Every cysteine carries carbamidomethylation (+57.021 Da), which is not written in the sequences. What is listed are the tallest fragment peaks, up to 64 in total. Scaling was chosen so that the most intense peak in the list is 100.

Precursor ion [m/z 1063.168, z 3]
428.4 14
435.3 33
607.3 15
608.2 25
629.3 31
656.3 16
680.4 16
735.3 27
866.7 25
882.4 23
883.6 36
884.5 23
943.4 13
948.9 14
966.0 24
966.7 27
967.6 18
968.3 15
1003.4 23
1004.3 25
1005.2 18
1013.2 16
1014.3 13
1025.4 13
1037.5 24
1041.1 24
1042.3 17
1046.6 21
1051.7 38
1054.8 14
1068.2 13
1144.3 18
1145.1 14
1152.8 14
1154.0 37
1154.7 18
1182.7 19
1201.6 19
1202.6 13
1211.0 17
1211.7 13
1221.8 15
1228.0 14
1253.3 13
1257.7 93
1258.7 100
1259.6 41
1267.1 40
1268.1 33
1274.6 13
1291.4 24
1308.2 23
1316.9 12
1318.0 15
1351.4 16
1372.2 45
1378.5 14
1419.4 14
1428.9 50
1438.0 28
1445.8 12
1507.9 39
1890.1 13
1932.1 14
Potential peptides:
1. NTVLQVIDGLESSIMDNTPDYFQGDPYR | 90%
Elemental formula: C139H211N35O49S
Matched intensity: 36%
Precursor neutral mass: 3186.482 Da
Peak assignments:
435.3,y3
607.3,y5
735.3,y6
882.4,y7
1257.7,y10
629.3,y10(2+)
1003.4,y17(2+)
1068.2,y18(2+)
1211.0,y21(2+)
1267.1,y22(2+)
1316.9,y23(2+)
428.4,b4
883.6,b8
1182.7,b11
966.0,b18(2+)
1154.0,b21(2+)
1291.4,b23(2+)
1201.6,y21-18(2+)
1154.7,a11
884.5,b8 13C

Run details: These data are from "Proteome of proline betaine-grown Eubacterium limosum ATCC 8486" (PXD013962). Sample: Eubacterium limosum. Proteins were cut into peptides with trypsin. Data were collected on Orbitrap Fusion. MS2 resolution: low (0.5 m/z tolerance).